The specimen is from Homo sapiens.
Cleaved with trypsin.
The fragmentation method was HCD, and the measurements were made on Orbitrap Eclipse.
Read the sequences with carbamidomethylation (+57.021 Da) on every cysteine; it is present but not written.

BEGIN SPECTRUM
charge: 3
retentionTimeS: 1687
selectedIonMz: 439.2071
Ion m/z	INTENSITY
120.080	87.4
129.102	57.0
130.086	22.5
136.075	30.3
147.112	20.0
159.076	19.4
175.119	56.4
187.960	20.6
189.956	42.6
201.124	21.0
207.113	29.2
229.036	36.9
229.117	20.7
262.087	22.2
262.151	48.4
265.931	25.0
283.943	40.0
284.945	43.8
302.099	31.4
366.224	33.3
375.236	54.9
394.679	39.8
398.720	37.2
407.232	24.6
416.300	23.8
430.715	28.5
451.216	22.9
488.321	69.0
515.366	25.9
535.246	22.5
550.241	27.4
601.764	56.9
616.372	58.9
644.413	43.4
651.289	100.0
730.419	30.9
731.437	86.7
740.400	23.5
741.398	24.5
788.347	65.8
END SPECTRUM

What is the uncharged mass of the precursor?
The neutral mass is 1314.599 Da, from (m/z − 1.00728) × 3.

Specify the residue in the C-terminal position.
R, arginine.

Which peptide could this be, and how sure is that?
LDADIHTNTCR - 99%

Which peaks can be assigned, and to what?
y1 +R = 175.119, y4 +NTC = 550.241, y5 +T = 651.289, y6 +H = 788.347, y6^2 = 394.679, y7^2 +I = 451.216, y10^2 +DAD = 601.764, b2 +LD = 229.117, y9-18^2 = 535.246, a2 = 201.124, internal DAD = 302.099

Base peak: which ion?
m/z: 651.289 | Ion: y5 | Description: the last 5 residues (TNTCR), charge 1+

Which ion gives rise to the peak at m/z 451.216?
mz=451.216; ion=y7^2; description=the last 7 residues (IHTNTCR), charge 2+